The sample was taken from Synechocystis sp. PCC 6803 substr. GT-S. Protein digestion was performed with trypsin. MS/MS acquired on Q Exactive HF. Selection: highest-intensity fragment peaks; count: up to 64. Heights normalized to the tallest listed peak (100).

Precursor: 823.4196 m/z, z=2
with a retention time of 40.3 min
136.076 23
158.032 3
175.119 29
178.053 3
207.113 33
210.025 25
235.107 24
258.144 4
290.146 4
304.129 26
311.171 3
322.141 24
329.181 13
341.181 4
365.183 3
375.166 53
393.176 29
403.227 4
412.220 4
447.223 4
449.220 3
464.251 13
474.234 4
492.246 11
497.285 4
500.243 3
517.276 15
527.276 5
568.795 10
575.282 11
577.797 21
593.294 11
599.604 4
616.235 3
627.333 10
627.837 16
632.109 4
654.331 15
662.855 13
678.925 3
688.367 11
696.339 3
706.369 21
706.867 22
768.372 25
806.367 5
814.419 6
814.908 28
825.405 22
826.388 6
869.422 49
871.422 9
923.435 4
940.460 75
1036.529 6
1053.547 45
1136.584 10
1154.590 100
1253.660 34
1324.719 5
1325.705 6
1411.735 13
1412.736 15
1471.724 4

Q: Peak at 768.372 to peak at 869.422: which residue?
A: For a gap of 101.050, the match is threonine (T), with residue mass 101.048.

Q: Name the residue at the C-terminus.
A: R (arginine).

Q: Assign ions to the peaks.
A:
- y1, 175.12
- y2, 290.15
- y3, 403.23
- y4, 517.28
- y5, 654.33
- y6, 768.37
- y7, 869.42
- y8, 940.46
- y9, 1053.55
- y9++, 527.28
- y10, 1154.59
- y10++, 577.80
- y11, 1253.66
- y11++, 627.33
- y12++, 662.86
- y13, 1411.74
- b2, 235.11
- b3, 322.14
- b4, 393.18
- b5, 492.25
- b6, 593.29
- b7, 706.37
- b14, 1471.72
- y4-NH3, 500.24
- y8-NH3, 923.44
- y9-NH3, 1036.53
- y10-H2O, 1136.58
- y10-H2O++, 568.80
- b3-H2O, 304.13
- b4-H2O, 375.17
- b5-H2O, 474.23
- b6-H2O, 575.28
- b7-H2O, 688.37
- a2, 207.11
- a4, 365.18
- a5, 464.25
- precursor-H2O++, 814.42
- precursor-NH3++, 814.91
- SAV internal, 258.14
- Imm-Y, 136.08
- y13 13C, 1412.74

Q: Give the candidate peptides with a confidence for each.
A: AYSAVTLATNHNLDR
How sure: secure, 99%

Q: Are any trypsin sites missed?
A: None present.

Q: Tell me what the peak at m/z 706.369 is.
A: Ion: b7. m/z: 706.369. Corresponds to the first 7 residues (AYSAVTL), charge 1+.

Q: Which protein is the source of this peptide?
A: Sll1307 protein (sll1307, P73596), residues 86 to 100.